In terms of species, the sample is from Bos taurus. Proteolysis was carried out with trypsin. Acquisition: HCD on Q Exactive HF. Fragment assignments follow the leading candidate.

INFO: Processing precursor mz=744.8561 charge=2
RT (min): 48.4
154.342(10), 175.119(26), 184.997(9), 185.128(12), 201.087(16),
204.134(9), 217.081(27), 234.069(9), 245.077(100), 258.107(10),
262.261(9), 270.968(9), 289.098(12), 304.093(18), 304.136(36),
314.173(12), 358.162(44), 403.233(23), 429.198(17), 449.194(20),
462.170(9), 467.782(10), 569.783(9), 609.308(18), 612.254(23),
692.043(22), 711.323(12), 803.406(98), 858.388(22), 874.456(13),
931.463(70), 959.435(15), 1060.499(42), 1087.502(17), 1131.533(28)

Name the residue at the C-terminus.
Arginine, symbol R.

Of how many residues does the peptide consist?
The peptide has 14 residues.

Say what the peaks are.
y1+ = 175.119; y7+ = 803.406; y8+ = 874.456; y9+ = 931.463; y10+ = 1060.499; y11+ = 1131.533; b2+ = 245.077; b3+ = 358.162; b4+ = 429.198; a2+ = 217.081; LA internal = 185.128; AE internal = 201.087; AEG internal = 258.107; ELA internal = 314.173

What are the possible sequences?
1. DELAEGAPSEAMLR, secure, 99%
Likely interfering peptide: AGLC(cam)QTFVYGGC(cam)R/2 at m/z 744.84, with y4+ = 449.194; y5+ = 612.254; y6+ = 711.323; y7+ = 858.388; y8+ = 959.435; y9+ = 1087.502